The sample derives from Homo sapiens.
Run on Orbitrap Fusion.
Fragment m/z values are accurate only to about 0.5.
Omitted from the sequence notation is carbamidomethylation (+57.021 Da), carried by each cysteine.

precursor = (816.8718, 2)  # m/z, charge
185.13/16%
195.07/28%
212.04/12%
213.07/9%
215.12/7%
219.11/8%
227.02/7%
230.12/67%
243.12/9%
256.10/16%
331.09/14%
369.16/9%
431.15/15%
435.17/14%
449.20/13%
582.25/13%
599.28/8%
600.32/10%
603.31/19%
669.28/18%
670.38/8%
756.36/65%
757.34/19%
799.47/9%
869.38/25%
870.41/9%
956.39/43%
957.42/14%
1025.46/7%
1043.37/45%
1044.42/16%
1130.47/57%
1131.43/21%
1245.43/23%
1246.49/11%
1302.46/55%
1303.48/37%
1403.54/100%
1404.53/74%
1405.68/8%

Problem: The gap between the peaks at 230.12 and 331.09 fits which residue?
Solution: The spacing of 100.97 matches threonine (T), whose residue mass is 101.05.

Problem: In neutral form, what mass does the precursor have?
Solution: It comes to 1631.729 Da, via (m/z − 1.00728) × 2.

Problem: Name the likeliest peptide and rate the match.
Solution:
1. TQTGDSSSISSFSYR[Label:13C(6)15N(4)] (confidence 99%)

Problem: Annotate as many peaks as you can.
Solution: 185.13: y1, 212.04: b2-H2O, 230.12: b2, 331.09: b3, 435.17: y3, 582.25: y4, 669.28: y5, 670.38: y5 isotope, 756.36: y6, 757.34: y6 isotope, 869.38: y7, 870.41: y7 isotope, 956.39: y8, 957.42: y8 isotope, 1025.46: y9-H2O, 1043.37: y9, 1044.42: y9 isotope, 1130.47: y10, 1131.43: y10 isotope, 1245.43: y11, 1246.49: y11 isotope, 1302.46: y12, 1303.48: y12 isotope, 1403.54: y13, 1404.53: y13 isotope

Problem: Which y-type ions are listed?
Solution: y1, y3, y4, y5, y6, y7, y8, y9, y10, y11, y12 and y13.

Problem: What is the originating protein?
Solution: GRIP1-associated protein 1 (GRIPAP1, Q4V328), residues 659 to 673.

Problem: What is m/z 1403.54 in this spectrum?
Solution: The ion y13 gives the peak at m/z 1403.54; it corresponds to the last 13 residues (TGDSSSISSFSYR), charge 1+.

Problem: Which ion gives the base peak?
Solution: m/z 1403.54 = y13; the last 13 residues (TGDSSSISSFSYR), charge 1+.